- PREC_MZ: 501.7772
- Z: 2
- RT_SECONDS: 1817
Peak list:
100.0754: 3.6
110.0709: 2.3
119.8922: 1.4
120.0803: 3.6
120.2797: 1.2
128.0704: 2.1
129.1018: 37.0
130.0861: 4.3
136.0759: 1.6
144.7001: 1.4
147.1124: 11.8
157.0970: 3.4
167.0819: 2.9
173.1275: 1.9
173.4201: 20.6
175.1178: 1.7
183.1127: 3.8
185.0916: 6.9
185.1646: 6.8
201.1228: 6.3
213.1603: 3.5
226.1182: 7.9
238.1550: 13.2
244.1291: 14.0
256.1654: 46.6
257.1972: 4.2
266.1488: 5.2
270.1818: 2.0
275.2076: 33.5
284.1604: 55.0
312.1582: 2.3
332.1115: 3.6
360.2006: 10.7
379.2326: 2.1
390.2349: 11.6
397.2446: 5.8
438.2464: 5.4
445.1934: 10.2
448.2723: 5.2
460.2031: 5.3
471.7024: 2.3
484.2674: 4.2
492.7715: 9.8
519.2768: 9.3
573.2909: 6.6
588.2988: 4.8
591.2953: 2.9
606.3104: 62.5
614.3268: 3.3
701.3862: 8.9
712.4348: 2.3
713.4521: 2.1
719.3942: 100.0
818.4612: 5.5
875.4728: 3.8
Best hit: [+27.9949]-VGVLSEDKK
Chance of being right: 90%
Other possibilities: none in contention
Modified residues: formylation on the N-terminus | Chemical formula: C43H75N11O16 | Calculated monoisotopic mass: 1001.5393 Da | Precursor error: +0.5 ppm | Matched intensity: 85% | Backbone bonds with an ion: 8 of 8 | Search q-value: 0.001 | Precursor neutral mass: 1001.540 Da | Order not shown by the fragments: none
Labelled peaks: {"719.3942": "y6", "606.3104": "y5", "284.1604": "b3", "256.1654": "a3", "129.1018": "y1-H2O", "275.2076": "y2", "244.1291": "int(DK)", "147.1124": "y1", "390.2349": "y3", "360.2006": "y6++", "445.1934": "int(LSED)", "492.7715": "precursor-H2O++", "519.2768": "y4", "701.3862": "y6-H2O", "185.0916": "b2", "185.1646": "int(VL-CO)", "201.1228": "int(LS)", "397.2446": "b4", "818.4612": "y7", "438.2464": "y8++", "460.2031": "int(SEDK)", "266.1488": "b3-H2O", "588.2988": "y5-H2O", "130.0861": "y1-NH3", "257.1972": "y2-H2O", "183.1127": "int(LS-H2O)", "332.1115": "int(SED)", "100.0754": "a1", "213.1603": "int(VL)", "157.0970": "a2", "167.0819": "b2-H2O", "379.2326": "b4-H2O", "128.0704": "b1", "270.1818": "int(GVL)", "173.1275": "int(LS-CO)"}

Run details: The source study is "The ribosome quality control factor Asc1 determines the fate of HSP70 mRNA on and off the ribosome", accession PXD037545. The sample was obtained from Saccharomyces cerevisiae. Experimental condition: strain: BY4741; material: cell lysate; genotype: Asc1-3xFLAG tagged; treatment: heat shock 42°C; time: 1 h; medium: YPD; extract: anti-FLAG immunoprecipitation. Digested with trypsin. Acquisition instrument: Orbitrap Fusion.